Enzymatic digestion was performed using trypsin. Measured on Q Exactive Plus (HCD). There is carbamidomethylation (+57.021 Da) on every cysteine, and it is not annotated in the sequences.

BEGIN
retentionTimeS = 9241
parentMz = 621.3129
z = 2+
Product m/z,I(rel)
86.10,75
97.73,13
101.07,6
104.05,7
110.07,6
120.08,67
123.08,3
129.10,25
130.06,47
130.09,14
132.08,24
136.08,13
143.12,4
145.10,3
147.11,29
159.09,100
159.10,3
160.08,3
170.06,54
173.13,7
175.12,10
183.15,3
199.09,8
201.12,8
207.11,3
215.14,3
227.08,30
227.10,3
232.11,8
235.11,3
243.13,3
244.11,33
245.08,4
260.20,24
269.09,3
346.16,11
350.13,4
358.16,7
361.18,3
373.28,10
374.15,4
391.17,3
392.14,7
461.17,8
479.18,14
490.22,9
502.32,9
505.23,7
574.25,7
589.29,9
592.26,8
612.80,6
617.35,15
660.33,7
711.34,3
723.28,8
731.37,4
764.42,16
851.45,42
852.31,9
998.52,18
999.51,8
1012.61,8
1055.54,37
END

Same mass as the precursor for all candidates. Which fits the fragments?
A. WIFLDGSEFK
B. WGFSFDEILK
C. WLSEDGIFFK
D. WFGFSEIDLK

B - WGFSFDEILK. Looking at matched b and y ions, we get 2 for A, 11 for B, 2 for C and 6 for D.

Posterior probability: 99%
Labelled peaks:
- 159.09: imm(W)
- 86.10: imm(L/I)
- 120.08: imm(F)
- 851.45: y7
- 1055.54: y9
- 244.11: b2
- 147.11: y1
- 129.10: y1-H2O
- 260.20: y2
- 998.52: y8
- 764.42: y6
- 617.35: y5
- 130.09: y1-NH3
- 479.18: int(SFDE)
- 373.28: y3
- 502.32: y4
- 505.23: int(FDEI)
- 392.14: int(FDE)
- 358.16: int(DEI)
- 612.80: parent-NH3(2+)
- 350.13: int(SFD)
- 245.08: int(DE)
- 243.13: int(EI)
- 391.17: b3
- 235.11: int(FS)
- 207.11: int(FS-CO)
- 215.14: int(EI-CO)